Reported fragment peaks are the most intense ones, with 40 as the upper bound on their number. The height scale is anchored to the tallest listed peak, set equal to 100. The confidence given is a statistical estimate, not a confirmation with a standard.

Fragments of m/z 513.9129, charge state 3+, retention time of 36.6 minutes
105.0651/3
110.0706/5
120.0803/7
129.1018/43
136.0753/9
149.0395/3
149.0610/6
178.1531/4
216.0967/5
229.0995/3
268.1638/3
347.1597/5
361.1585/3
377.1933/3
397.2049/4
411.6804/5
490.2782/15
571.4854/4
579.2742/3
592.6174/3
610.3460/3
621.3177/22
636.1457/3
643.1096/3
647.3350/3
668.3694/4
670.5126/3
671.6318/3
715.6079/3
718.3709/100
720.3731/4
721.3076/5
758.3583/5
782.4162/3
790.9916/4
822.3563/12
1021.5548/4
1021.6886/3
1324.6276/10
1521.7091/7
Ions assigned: 377.1933: y3; 490.2782: y4; 621.3177: y5; 718.3709: y6; 1324.6276: y11; 216.0967: b2; 721.3076: b6; 361.1585: b6++; 822.3563: b7; 411.6804: b7++; 758.3583: b7-CH4SO; 229.0995: internal-PM
Proposed peptide: SQM[Oxidation]RMATPMLMRA 0.50; or SQMRM[Oxidation]ATPMLMRA 0.50

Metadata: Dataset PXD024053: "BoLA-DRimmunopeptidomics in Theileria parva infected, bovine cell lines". Origin (species): Bos taurus. Immunopeptidomics of Theileria parva-infected bovine lymphocyte cell lines with defined BoLA genotypes, to identify parasite peptides presented by BoLA-I and BoLA-DR as candidate T-cell antigens. These runs hold BoLA-DR (ILA-21) eluted peptides from individual cell lines, split into pooled odd and even HPLC fractions. Protease treatment was omitted before the peptides were measured.